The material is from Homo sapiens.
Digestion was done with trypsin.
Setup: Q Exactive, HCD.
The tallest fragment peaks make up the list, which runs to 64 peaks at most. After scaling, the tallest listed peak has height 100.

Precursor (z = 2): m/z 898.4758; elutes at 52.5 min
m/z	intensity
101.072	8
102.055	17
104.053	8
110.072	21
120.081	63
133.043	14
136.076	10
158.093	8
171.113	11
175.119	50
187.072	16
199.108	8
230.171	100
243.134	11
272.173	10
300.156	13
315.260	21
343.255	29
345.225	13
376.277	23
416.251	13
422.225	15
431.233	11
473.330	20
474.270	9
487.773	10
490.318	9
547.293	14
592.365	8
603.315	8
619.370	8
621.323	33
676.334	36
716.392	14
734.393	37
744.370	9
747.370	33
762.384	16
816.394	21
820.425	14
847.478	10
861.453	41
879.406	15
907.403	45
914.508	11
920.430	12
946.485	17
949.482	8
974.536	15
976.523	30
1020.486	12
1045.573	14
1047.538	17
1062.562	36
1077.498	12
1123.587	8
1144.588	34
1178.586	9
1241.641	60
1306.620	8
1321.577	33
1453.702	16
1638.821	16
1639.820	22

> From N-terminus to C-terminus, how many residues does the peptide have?
12 residues in total.

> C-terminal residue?
Arginine, written R.

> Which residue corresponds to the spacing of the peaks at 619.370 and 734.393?
Peak-to-peak difference 115.023; matches aspartate (D), residue mass 115.027.

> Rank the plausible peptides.
[TMT6plex]-LFEDLEFQQLER
Posterior probability: 0.99

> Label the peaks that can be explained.
101.072 is Imm-Q | 102.055 is Imm-E | 120.081 is Imm-F | 158.093 is y1-NH3 | 175.119 is y1 | 230.171 is whole tag | 315.260 is a1 | 343.255 is b1 | 619.370 is b3 | 734.393 is b4 | 820.425 is y6 | 847.478 is b5 | 949.482 is y7 | 976.523 is b6 | 1062.562 is y8 | 1123.587 is b7 | 1306.620 is y10 | 1453.702 is y11

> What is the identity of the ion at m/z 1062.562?
It is y8 at m/z 1062.562: the last 8 residues (LEFQQLER), charge 1+.

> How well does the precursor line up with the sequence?
With a calculated m/z of 898.4750, the error comes to +0.9 ppm.